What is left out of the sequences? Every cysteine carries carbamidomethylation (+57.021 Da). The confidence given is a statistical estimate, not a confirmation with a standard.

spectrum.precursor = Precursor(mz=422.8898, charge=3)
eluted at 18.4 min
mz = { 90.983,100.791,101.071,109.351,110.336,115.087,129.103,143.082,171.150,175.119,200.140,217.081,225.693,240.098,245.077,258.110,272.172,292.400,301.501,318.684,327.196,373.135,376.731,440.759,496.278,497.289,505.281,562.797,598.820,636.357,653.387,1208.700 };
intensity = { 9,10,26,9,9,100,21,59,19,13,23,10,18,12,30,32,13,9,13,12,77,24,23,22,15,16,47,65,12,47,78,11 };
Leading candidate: AADEQVPAGRPR (confidence 99%)
Elemental formula: C52H87N19O18 | Mass error: -0.1 ppm | Backbone bonds with an ion: 7 of 11 | Precursor neutral mass: 1265.648 Da | Order taken from the database: P7-R10
Annotated peaks: 115.087 = a2+; 653.387 = y6+; 327.196 = y6++; 562.797 = y10++; 143.082 = b2+; 505.281 = y9++; 636.357 = y6-NH3+; 258.110 = b3+; 245.077 = int. DE; 101.071 = Imm-Q; 373.135 = int. DEQ; 376.731 = y7++; 440.759 = y8++; 496.278 = y9-H2O++; 175.119 = y1+; 272.172 = y2+; 240.098 = b3-H2O+; 318.684 = y6-NH3++; 217.081 = int. DE-CO

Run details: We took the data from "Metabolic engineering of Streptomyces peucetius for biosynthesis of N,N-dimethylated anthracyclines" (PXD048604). In terms of species, the sample is from Streptomyces peucetius subsp. caesius. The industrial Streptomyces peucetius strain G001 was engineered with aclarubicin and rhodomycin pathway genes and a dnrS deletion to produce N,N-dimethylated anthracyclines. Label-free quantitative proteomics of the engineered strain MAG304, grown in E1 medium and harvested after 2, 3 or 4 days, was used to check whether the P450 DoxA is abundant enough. Protease: trypsin. Setup: Q Exactive HF, HCD.